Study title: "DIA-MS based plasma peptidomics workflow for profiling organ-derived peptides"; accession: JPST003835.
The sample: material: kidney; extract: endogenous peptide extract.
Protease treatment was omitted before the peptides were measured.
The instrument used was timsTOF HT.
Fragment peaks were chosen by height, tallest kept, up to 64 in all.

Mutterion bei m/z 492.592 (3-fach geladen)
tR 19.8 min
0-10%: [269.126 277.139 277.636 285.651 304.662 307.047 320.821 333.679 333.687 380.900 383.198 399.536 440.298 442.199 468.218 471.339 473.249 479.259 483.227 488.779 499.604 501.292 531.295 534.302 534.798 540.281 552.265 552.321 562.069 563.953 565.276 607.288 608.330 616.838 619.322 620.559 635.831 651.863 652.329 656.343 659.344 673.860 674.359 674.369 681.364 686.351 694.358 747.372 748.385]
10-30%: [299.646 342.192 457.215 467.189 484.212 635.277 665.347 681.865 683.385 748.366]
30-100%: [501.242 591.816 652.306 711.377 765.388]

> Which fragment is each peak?
565.276 -> y4, 652.306 -> y5 +S, 765.388 -> y6 +L, 383.198 -> y6^2, 616.838 -> y10^2, 681.364 -> y11^2 +E, 501.242 -> b4, 299.646 -> b5^2 +P, 711.377 -> b6 +L, 534.302 -> b9^2 +LSR, 591.816 -> b10^2 +D, 665.347 -> b11^2 +F, 635.277 -> y5-NH3, 747.372 -> y6-H2O, 748.366 -> y6-NH3, 479.259 -> y8-H2O^2, 608.330 -> y10-NH3^2, 483.227 -> b4-H2O, 484.212 -> b4-NH3, 694.358 -> b6-NH3, 656.343 -> b11-H2O^2, 473.249 -> a4, 683.385 -> a6

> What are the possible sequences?
NERTPLLSRDFQ
Confidence: firm, 99%
Other possibilities: -